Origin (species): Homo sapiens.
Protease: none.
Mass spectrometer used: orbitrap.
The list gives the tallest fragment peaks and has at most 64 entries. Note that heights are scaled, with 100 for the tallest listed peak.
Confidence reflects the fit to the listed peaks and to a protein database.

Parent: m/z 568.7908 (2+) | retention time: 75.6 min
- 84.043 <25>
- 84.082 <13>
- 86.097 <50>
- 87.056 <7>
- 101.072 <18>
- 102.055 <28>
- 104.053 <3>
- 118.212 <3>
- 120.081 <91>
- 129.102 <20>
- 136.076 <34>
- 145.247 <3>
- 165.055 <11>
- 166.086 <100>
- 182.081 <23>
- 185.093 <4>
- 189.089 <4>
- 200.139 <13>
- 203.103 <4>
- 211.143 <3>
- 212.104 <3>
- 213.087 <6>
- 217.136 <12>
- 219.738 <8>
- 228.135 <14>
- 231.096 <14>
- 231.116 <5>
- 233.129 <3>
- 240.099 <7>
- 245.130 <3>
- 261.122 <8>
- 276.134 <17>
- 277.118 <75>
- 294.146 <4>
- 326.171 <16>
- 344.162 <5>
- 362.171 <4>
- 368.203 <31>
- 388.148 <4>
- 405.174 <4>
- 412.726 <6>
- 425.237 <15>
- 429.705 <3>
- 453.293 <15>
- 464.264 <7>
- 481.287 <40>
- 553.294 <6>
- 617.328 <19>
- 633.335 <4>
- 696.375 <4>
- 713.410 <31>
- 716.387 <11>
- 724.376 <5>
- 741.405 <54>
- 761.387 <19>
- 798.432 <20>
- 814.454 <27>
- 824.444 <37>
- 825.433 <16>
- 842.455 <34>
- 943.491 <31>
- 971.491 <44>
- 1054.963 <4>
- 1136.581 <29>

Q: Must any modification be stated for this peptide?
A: Modifications to report: none.

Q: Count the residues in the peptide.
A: It contains 9 residues.

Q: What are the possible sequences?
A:
#1 NPRIPYTEF (0.99)

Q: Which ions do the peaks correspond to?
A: 84.043 (imm. E-H2O) | 86.097 (imm. L/I) | 87.056 (a1) | 102.055 (imm. E) | 120.081 (imm. F) | 136.076 (imm. Y) | 166.086 (y1) | 203.103 (int TE-CO) | 211.143 (int IP) | 212.104 (b2) | 213.087 (int TE-H2O) | 231.096 (int TE) | 233.129 (int PY-CO) | 261.122 (int PY) | 277.118 (y2-H2O) | 344.162 (int PYT-H2O) | 362.171 (int PYT) | 368.203 (b3) | 412.726 (b7-H2O++) | 453.293 (a4) | 464.264 (b4-NH3) | 481.287 (b4) | 713.410 (a6) | 724.376 (b6-NH3) | 741.405 (b6) | 814.454 (a7) | 824.444 (b7-H2O) | 825.433 (b7-NH3) | 842.455 (b7) | 971.491 (b8)

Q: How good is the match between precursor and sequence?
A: +0.7 ppm, based on a calculated m/z of 568.7904.

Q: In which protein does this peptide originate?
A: Histone acetyltransferase KAT2B (KAT2B, Q92831), residues 651 to 659.

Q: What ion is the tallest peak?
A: The signal at m/z 166.086 corresponds to y1, namely the last residue (F), charge 1+.